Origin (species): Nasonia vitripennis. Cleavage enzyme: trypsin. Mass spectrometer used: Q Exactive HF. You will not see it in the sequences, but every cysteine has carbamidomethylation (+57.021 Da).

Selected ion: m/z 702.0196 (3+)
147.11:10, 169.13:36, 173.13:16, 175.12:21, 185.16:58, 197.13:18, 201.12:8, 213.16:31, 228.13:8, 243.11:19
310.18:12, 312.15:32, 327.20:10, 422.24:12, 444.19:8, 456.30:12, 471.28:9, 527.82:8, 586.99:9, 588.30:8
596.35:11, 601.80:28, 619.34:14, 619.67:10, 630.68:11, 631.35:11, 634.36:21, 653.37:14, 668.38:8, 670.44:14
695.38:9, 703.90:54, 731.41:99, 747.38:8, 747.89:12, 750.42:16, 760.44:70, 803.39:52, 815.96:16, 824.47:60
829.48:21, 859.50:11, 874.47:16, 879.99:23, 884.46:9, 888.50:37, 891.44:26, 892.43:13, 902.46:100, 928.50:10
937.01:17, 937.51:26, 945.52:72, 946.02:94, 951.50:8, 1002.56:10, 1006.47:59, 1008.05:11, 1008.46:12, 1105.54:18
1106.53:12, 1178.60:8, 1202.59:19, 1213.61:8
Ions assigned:
* 147.11 = y1
* 169.13 = b3-H2O++
* 310.18 = y2
* 312.15 = int. DVP
* 422.24 = int. PPQV
* 601.80 = y10++
* 634.36 = y5
* 731.41 = y6
* 803.39 = b7
* 874.47 = a8
* 884.46 = b8-H2O
* 891.44 = y7
* 902.46 = b8
* 1006.47 = y8
* 1105.54 = y9
* 1202.59 = y10
* 1213.61 = b11
Assignment: KLLMSDDVPVDCPPQVYK
Est. probability: 0.99
Mods: only the fixed ones
Elemental formula: C93H150N22O29S2
Calculated monoisotopic mass: 2103.0380 Da
Precursor error: -0.5 ppm
Cleavages seen: 9 of 17
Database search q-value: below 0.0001
From protein: Neurochondrin-like protein (103316962, A0A7M7M241)
Protein positions: 64-81
Protein's organism: Nasonia vitripennis
Neutral mass: 2103.037 Da
Order not fixed by the main ion series: K1-D7, P14-V16